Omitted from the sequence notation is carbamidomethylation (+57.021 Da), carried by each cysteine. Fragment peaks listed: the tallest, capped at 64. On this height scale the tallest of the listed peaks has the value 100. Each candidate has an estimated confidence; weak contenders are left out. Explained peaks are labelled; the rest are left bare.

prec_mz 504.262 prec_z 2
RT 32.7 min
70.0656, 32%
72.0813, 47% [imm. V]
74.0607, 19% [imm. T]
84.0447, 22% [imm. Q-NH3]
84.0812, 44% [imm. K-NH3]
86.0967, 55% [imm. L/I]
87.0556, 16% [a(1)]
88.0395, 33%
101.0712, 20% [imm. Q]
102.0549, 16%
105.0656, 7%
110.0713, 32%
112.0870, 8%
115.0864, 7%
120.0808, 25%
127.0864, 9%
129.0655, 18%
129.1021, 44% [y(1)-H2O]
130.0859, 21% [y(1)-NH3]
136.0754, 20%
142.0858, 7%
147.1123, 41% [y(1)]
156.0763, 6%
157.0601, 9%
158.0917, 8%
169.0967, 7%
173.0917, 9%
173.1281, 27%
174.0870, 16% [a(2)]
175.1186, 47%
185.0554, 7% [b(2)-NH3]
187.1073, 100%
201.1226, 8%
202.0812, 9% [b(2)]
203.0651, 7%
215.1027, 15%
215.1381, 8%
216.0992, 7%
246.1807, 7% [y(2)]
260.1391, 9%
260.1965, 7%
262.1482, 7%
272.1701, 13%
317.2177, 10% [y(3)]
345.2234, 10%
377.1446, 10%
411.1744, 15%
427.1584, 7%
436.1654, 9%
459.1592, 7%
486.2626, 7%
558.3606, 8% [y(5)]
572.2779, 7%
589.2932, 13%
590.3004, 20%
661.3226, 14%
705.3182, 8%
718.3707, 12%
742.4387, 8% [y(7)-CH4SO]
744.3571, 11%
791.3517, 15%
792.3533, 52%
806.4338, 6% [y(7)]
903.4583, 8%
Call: NSTM[+15.9949]IQAVK (prob. 99%)
Calculated mass: 1006.5117 Da
Matched intensity: 35%
Backbone bonds with an ion: 5 of 8
Precursor neutral mass: 1006.509 Da
Residues whose order the peaks leave open: N1-S2, T3-M4, I5-Q6

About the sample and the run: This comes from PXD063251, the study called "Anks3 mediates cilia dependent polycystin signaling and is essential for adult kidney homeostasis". Sampled organism(s): Mus musculus. Sample conditions: strain: Pkd1 flox/flox; Pax8rtTA; TetOCre; material: primary kidney cell culture; extract: anti-Anks3 immunoprecipitate, 75 kDa gel band. Digestion: trypsin. Instrument for these spectra: Q Exactive Plus.